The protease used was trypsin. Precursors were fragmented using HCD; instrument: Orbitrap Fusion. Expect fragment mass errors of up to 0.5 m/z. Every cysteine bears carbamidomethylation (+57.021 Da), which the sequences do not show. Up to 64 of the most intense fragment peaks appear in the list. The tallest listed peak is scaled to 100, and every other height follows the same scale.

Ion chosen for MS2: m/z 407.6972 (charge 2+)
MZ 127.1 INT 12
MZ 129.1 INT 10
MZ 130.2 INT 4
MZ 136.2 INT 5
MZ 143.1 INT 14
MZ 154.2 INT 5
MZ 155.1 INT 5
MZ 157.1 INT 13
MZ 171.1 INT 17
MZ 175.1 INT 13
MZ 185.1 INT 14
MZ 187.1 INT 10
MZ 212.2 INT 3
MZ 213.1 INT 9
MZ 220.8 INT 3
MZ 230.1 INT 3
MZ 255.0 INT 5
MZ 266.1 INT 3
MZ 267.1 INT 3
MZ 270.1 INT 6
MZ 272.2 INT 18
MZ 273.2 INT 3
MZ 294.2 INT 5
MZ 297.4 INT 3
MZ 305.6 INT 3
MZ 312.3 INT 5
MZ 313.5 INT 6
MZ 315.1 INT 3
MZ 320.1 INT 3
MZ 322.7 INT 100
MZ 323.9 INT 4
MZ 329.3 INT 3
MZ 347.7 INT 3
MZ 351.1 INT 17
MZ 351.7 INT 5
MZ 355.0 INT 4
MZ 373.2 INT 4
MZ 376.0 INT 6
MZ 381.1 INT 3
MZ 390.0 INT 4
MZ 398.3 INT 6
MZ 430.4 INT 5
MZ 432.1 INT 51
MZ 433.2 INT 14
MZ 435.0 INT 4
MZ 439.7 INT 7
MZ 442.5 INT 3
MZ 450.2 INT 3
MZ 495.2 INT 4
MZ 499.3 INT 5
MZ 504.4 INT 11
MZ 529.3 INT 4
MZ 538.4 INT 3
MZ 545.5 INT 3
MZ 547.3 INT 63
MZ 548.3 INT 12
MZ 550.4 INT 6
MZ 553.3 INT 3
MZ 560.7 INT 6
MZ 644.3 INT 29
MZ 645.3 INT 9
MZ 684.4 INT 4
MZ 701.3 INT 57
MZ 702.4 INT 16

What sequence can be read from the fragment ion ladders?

The precursor, m/z 407.6972 with charge state 2+, has neutral mass 813.380 Da.

y ions read from the C-terminal end; the starting point is water plus a proton (19.018):
y1 175.1: +156.1 = R
y2 272.2: +97.1 = P
y3 432.1: +159.9 = C(+57.02)
y4 547.3: +115.2 = D
y5 644.3: +97.0 = P
y6 701.3: +57.0 = G
Difference between MH+ and the last y ion: 113.1 = L/I

The spectrum matches IGPDCPR, whose calculated mass is 813.380 Da. The steps do not tell L from I, so the letters chosen there are not shown by the ladders.

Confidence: 0.99
Peak identities: a2 143.1, y1-18 157.1, b2 171.1, y1 175.1, y2 272.2, y5^2 322.7, y3 432.1, y3 M+1 433.2, y4-18 529.3, y4 547.3, y4 M+1 548.3, y5 644.3, y5 M+1 645.3, y6 701.3, y6 M+1 702.4